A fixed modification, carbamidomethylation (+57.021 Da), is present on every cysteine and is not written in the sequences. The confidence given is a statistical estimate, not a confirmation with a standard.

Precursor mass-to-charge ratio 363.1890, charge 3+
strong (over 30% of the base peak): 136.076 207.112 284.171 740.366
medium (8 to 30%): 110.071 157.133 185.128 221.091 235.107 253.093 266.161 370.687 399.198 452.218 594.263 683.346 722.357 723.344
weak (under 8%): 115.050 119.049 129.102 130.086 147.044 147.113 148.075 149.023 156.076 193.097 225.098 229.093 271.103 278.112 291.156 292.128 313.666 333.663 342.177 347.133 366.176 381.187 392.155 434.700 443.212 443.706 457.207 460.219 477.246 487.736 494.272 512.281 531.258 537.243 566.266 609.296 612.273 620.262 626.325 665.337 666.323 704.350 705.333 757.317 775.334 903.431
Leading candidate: IAYGGNIDHK
Match probability: 99%
Modified residues: none
Formula: C48H74N14O15
Precursor mass error: -0.6 ppm
Protein's organism: Homo sapiens
Precursor neutral mass: 1086.545 Da
Peaks accounted for: imm H (110.07) | internal GG (115.05) | y1-H2O (129.10) | y1-NH3 (130.09) | imm Y (136.08) | y1 (147.11) | a2 (157.13) | b2 (185.13) | internal YG-CO (193.10) | internal AY-CO (207.11) | internal YG (221.09) | internal DH-CO (225.10) | internal GGN (229.09) | internal AY (235.11) | internal DH (253.09) | y2-H2O (266.16) | internal YGG (278.11) | y2 (284.17) | internal AYG (292.13) | y5 2+ (313.67) | y6-NH3 2+ (333.66) | y6 2+ (342.18) | internal IDH (366.18) | y7 2+ (370.69) | y3-H2O (381.19) | internal YGGN (392.16) | y3 (399.20) | y8-H2O 2+ (443.21) | y8-NH3 2+ (443.71) | y8 2+ (452.22) | y9 2+ (487.74) | y4-H2O (494.27) | y4 (512.28) | y5-NH3 (609.30) | y5 (626.33) | y6-H2O (665.34) | y6-NH3 (666.32) | y6 (683.35) | y7-H2O (722.36) | y7-NH3 (723.34) | y7 (740.37) | y8 (903.43)

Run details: Origin (species): Homo sapiens. Fragmentation type: HCD.